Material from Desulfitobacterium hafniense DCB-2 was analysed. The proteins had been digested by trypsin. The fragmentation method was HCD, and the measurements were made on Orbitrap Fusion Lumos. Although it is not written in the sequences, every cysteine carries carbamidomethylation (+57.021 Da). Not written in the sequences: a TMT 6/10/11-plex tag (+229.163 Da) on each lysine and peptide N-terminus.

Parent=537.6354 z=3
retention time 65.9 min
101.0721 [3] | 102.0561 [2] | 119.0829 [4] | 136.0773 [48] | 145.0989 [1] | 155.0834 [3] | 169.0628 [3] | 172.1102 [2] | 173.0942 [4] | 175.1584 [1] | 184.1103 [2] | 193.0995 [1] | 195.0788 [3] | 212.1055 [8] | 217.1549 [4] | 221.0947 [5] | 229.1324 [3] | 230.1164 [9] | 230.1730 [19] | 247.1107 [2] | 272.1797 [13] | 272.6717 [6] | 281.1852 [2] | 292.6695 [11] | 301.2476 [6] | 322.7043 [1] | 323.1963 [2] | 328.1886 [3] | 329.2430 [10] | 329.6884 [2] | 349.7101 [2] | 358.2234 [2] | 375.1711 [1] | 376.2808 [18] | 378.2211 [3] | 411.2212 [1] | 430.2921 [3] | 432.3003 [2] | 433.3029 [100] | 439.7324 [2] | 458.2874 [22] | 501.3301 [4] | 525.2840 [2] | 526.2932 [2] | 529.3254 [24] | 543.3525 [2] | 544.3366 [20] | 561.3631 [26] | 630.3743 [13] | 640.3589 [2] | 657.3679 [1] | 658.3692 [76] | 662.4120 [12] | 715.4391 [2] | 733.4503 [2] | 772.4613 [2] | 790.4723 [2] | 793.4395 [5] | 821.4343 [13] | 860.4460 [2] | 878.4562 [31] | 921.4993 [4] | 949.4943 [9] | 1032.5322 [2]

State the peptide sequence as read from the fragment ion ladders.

For precursor m/z 537.6354 and charge 3+: neutral mass 1609.884 Da.

Start at 19.018 (water plus a proton) and follow the y series from the C-terminus:
y1 376.2808: +357.2630 = K(+229.16)
y2 433.3029: +57.0221 = G
y3 561.3631: +128.0602 = Q
y4 662.4120: +101.0489 = T
y5 733.4503: +71.0383 = A
y6 790.4723: +57.0220 = G
MH+ minus the last y ion: 820.42 = a gap of unknown composition

b ions: N-terminus first, starting mass one proton (1.007):
b1 329.2430: +328.2357 = V with the terminal +229.16
b2 458.2874: +129.0444 = E
b3 529.3254: +71.0380 = A
b4 658.3692: +129.0438 = E
b5 821.4343: +163.0651 = Y
b6 878.4562: +57.0219 = G
b7 949.4943: +71.0381 = A

VEAEYGATQGK, calculated mass 1609.872 Da, is the peptide that was matched.

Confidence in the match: high
Ion assignments: y2 = 433.3029, b4 = 658.3692, imm Y = 136.0773, b6 = 878.4562, y3 = 561.3631, b3 = 529.3254, b2 = 458.2874, y3-NH3 = 544.3366, tag ion = 230.1730, y1 = 376.2808, b5 = 821.4343, a4 = 630.3743, y4 = 662.4120, b1 = 329.2430, internal TQ = 230.1164, b7 = 949.4943, internal TQ-H2O = 212.1055, y3-NH3(2+) = 272.6717, a1 = 301.2476, internal YG = 221.0947, a5 = 793.4395, a3 = 501.3301, a7 = 921.4993, y2(2+) = 217.1549, internal AT = 173.0942, imm Q = 101.0721, a2 = 430.2921, internal AT-H2O = 155.0834, y5-H2O(2+) = 358.2234, y6-H2O = 772.4613, imm E = 102.0561, b4-H2O = 640.3589, y3-H2O = 543.3525, b8-H2O = 1032.5322, y6 = 790.4723, b6-H2O = 860.4460, y4-NH3(2+) = 323.1963, y3(2+) = 281.1852, y5-H2O = 715.4391, y5 = 733.4503, y4-H2O(2+) = 322.7043, internal AT-CO = 145.0989, internal YG-CO = 193.0995